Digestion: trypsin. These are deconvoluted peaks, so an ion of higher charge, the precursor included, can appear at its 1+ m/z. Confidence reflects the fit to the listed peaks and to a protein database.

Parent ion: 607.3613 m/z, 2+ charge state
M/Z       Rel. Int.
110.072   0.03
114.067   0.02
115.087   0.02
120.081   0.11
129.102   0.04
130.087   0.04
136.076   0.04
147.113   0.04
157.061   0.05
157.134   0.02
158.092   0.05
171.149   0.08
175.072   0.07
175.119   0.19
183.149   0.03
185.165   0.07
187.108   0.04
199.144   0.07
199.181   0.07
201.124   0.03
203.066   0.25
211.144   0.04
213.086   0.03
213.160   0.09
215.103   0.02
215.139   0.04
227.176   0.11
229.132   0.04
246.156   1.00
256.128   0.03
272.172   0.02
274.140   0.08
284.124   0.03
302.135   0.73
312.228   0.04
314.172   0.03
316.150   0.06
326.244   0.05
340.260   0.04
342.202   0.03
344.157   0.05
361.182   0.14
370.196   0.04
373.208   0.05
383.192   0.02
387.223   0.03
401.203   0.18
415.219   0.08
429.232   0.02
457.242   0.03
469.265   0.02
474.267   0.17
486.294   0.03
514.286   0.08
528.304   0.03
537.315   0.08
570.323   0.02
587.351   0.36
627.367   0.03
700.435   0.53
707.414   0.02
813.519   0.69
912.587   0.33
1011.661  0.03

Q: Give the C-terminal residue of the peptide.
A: Residue: arginine (R).

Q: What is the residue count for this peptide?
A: It has 11 residues.

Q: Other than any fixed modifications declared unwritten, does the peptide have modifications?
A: No modification to report.

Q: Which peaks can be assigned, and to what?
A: 175.119 -> y(1) +R; 246.156 -> y(2) +A; 361.182 -> y(3) +D; 474.267 -> y(4) +L; 587.351 -> y(5) +L; 700.435 -> y(6) +L; 813.519 -> y(7) +L; 912.587 -> y(8) +V; 1011.661 -> y(9) +V; 203.066 -> b(2) +SD; 302.135 -> b(3) +V; 401.203 -> b(4) +V; 514.286 -> b(5) +L; 627.367 -> b(6) +L; 158.092 -> y(1)-NH3; 229.132 -> y(2)-NH3; 344.157 -> y(3)-NH3; 457.242 -> y(4)-NH3; 570.323 -> y(5)-NH3; 284.124 -> b(3)-H2O; 383.192 -> b(4)-H2O; 175.072 -> a(2); 274.140 -> a(3); 373.208 -> a(4); 486.294 -> a(5); 171.149 -> VV-CO internal; 185.165 -> VL-CO internal; 187.108 -> DV-CO internal; 199.144 -> VV internal; 199.181 -> LL-CO internal; 213.160 -> VL internal; 215.103 -> DV internal; 227.176 -> LL internal; 312.228 -> VVL internal; 314.172 -> DVV internal; 326.244 -> VLL internal; 340.260 -> LLL internal; 342.202 -> LLD internal

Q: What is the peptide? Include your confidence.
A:
- SDVVLLLLDAR, 99%

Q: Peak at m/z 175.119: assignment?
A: m/z: 175.119 | Ion: y(1) | Description: the last residue (R), charge 1+

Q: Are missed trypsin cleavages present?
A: None present.

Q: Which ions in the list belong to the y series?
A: y1, y2, y3, y4, y5, y6, y7, y8 and y9.

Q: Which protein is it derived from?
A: Large subunit GTPase 1 homolog (LOC118272615, A0A9R0EML1, Spodoptera frugiperda), residues 165 to 175 (not unique: other genes encoding it, 1).